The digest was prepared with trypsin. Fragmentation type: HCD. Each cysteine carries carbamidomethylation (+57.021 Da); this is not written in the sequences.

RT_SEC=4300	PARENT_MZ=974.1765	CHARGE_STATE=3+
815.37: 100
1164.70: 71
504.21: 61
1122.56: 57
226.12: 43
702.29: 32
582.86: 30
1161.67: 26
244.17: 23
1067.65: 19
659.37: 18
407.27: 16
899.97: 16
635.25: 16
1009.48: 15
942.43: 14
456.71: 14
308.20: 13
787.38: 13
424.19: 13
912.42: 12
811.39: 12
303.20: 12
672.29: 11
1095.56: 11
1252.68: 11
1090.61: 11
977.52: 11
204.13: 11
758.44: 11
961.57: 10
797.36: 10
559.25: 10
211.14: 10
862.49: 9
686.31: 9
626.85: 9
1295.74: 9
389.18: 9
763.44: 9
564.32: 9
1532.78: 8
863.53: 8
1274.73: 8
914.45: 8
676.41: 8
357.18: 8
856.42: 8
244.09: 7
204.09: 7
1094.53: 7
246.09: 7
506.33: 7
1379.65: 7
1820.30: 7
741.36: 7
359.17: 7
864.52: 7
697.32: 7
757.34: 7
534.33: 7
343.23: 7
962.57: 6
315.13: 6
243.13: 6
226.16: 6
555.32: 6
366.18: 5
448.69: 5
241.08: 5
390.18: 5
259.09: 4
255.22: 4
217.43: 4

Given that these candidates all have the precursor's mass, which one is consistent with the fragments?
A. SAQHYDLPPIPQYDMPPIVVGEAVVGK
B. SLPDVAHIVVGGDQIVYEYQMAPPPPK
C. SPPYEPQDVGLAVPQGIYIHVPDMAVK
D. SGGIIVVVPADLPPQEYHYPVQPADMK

The answer is A, SAQHYDLPPIPQYDMPPIVVGEAVVGK. How many b and y ions does each candidate match? 17 for A, 2 for B, 0 for C and 0 for D.

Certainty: fairly confident
Fragment matches: b4-NH3++ = 204.09, y2+ = 204.13, internal LP = 211.14, internal PQ = 226.12, y3+ = 303.20, internal LPP = 308.20, internal VGEA = 357.18, internal PQY = 389.18, internal PPIV = 407.27, b4+ = 424.19, b8++ = 456.71, internal PQYD = 504.21, internal PPIVV = 506.33, y11++ = 534.33, y12++ = 582.86, internal PQYDM = 635.25, y7+ = 659.37, b6+ = 702.29, y8+ = 758.44, b7-H2O+ = 797.36, b7+ = 815.37, y17++ = 899.97, b8+ = 912.42, b9+ = 1009.48, y11+ = 1067.65, b10+ = 1122.56, y12+ = 1164.70, y13+ = 1295.74